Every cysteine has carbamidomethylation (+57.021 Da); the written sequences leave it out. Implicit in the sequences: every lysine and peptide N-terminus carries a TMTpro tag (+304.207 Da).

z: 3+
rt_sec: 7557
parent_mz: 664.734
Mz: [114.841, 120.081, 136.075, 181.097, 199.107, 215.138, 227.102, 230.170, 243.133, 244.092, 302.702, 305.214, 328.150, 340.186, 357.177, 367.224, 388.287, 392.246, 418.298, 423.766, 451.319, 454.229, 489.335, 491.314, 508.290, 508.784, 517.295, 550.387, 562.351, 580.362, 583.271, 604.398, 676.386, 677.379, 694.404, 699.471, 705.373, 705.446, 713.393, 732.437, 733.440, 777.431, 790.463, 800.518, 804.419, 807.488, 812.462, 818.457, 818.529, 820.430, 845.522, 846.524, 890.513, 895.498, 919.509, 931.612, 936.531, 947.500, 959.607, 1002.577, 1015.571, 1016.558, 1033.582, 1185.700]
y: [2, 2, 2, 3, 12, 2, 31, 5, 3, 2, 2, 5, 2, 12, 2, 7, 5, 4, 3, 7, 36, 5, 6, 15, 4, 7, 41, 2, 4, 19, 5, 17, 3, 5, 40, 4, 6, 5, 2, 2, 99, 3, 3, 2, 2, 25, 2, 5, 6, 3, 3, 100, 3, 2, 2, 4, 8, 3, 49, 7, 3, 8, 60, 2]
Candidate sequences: {"SVLELIPELNEK": "secure, 99%"}
PTMs: only the fixed ones
Molecular formula: C78[13C]14H156N16[15N]4O27
From protein: Leucine-rich PPR motif-containing protein, mitochondrial (LRPPRC, P42704)
Location: 1306-1317
Neutral mass: 1991.180 Da
Peaks accounted for:
199.107	int(PE-CO)
215.138	int(LE-CO)
227.102	int(PE)
243.133	int(LE)
244.092	int(NE)
305.214	whole tag
340.186	int(IPE)
357.177	int(ELN)
392.246	b1
451.319	y1
454.229	int(PELN)
491.314	b2
508.290	y6-H2O++
508.784	y6-NH3++
517.295	y6++
562.351	y2-H2O
580.362	y2
583.271	int(PELNE)
604.398	b3
677.379	y3-NH3
694.404	y3
705.446	a4
733.440	b4
790.463	y4-NH3
807.488	y4
818.529	a5
846.524	b5
919.509	y5-NH3
931.612	a6
936.531	y5
959.607	b6
1015.571	y6-H2O
1016.558	y6-NH3
1033.582	y6
1185.700	b8

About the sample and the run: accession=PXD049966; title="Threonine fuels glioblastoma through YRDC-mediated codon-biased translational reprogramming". The sample was prepared from Homo sapiens. The study asks how threonine and the tRNA t6A-modifying enzyme YRDC support elevated translation in glioblastoma stem cells. Proteomes of patient-derived glioblastoma stem cells grown in control or threonine-altered medium were compared using multiplexed TMTpro labelling. Experimental condition: strain: GSC456; material: glioblastoma stem cells; health: glioblastoma; fraction: 04. Proteolytic enzyme: trypsin. Setup: Orbitrap Fusion Lumos, HCD.